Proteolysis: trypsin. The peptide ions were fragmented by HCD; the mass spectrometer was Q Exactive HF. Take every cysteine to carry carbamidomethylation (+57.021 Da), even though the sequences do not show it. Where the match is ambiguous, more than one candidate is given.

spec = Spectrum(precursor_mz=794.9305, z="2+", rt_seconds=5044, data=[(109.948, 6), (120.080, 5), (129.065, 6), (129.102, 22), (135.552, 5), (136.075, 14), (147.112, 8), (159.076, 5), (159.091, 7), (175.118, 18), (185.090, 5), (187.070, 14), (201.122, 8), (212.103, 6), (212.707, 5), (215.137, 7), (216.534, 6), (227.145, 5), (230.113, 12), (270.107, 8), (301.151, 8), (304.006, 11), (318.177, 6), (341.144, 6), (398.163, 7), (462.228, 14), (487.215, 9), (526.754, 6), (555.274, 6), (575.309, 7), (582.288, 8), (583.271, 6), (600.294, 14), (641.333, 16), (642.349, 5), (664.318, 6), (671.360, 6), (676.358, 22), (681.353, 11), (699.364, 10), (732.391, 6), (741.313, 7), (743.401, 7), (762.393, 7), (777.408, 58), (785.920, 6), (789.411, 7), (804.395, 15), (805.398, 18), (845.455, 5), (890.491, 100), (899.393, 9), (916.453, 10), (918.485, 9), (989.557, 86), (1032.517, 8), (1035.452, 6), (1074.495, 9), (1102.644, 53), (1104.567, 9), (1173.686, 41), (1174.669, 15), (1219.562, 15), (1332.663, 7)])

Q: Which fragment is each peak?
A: 175.118 [y1 +R]; 462.228 [y4 +GTE]; 575.309 [y5 +L]; 676.358 [y6 +T]; 777.408 [y7 +T]; 890.491 [y8 +I]; 989.557 [y9 +V]; 1102.644 [y10 +L]; 1173.686 [y11 +A]; 187.070 [b2 +GE]; 487.215 [b5 +TQA]; 600.294 [b6 +L]; 699.364 [b7 +V]; 270.107 [b3-H2O]; 398.163 [b4-H2O]; 582.288 [b6-H2O]; 583.271 [b6-NH3]; 681.353 [b7-H2O]; 159.076 [a2]; 785.920 [p-H2O^2]; 212.103 [int. TQ-H2O]; 215.137 [int. IT]; 230.113 [int. TQ]; 301.151 [int. TQA]

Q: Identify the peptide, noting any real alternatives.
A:
- GETQALVITTLGTER (prob. 99%)

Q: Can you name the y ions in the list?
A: y1, y4, y5, y6, y7, y8, y9, y10 and y11.

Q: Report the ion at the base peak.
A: That peak, m/z 890.491, is y8: the last 8 residues (ITTLGTER), charge 1+.

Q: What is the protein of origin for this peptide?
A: Polyribonucleotide nucleotidyltransferase (pnp, A0A944M7E7, Candidatus Thiodiazotropha), residues 348 to 362.

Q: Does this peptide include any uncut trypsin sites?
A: No missed cleavages.